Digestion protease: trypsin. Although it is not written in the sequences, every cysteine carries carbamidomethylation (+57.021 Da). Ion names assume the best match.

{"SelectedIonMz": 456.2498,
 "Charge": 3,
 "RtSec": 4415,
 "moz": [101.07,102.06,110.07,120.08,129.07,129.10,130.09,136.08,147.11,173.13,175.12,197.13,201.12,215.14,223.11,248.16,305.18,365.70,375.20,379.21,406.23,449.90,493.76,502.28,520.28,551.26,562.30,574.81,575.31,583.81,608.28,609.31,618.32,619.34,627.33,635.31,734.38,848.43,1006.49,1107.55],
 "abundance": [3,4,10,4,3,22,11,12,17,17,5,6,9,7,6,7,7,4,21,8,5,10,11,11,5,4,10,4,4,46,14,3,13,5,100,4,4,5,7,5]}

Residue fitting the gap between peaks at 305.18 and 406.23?
The interval measures 101.05 and matches threonine (T), residue mass 101.05.

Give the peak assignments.
y1 +K 147.11 | y2 +T 248.16 | y3 +G 305.18 | y4 +T 406.23 | y6 +VN 619.34 | y9++ +IRD 502.28 | y10++ +Y 583.81 | y11++ +S 627.33 | b2 +LS 201.12 | y1-H2O 129.10 | y1-NH3 130.09 | y9-NH3++ 493.76 | y10-H2O++ 574.81 | y11-H2O++ 618.32 | b6-H2O++ 365.70 | a2 173.13 | immonium Y 136.08 | y10-H2O++ 13C 575.31

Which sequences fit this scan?
LSYIRDVNTGTK, confident

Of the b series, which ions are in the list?
b2.

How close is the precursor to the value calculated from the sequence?
The computed m/z is 456.2490; the error is therefore +1.7 ppm.

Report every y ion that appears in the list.
y1, y2, y3, y4, y6, y9, y10 and y11.